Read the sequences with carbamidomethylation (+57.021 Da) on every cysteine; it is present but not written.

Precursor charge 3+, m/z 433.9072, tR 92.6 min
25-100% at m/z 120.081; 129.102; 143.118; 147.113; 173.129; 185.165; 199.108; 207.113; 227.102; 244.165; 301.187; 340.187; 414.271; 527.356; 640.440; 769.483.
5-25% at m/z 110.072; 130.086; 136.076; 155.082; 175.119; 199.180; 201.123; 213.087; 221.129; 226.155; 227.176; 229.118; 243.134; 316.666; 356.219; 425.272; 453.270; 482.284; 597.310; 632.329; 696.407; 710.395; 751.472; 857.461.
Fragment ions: 175.119 = y1 +R, 482.284 = y4 +AHV, 597.310 = y5 +D, 710.395 = y6 +L, 857.461 = y7 +F, 185.165 = a2, 110.072 = imm H, 120.081 = imm F
Leading candidate: IVETFLDAHVR, 0.99
PTMs: none; Molecular formula: C59H94N16O17; Calculated monoisotopic mass: 1298.6983 Da; Matched intensity: 17%; Backbone bonds with an ion: 5 of 10; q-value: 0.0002; From protein: PRotein arginine MethylTransferase (prmt-9, O02325); Protein positions: 250-260; Organism: Caenorhabditis elegans; Measured neutral mass: 1298.700 Da; Residues whose order the peaks leave open: I1-T4, A8-V10

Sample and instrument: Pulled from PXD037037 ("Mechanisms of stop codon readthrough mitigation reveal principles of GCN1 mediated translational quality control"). The study covers Caenorhabditis elegans and Homo sapiens. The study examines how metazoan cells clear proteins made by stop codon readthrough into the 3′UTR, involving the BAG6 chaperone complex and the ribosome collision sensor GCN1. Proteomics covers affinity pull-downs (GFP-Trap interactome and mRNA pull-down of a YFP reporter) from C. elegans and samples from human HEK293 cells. The protease here was trypsin. The mass spectrometer used was Q Exactive HF, with HCD as the fragmentation method.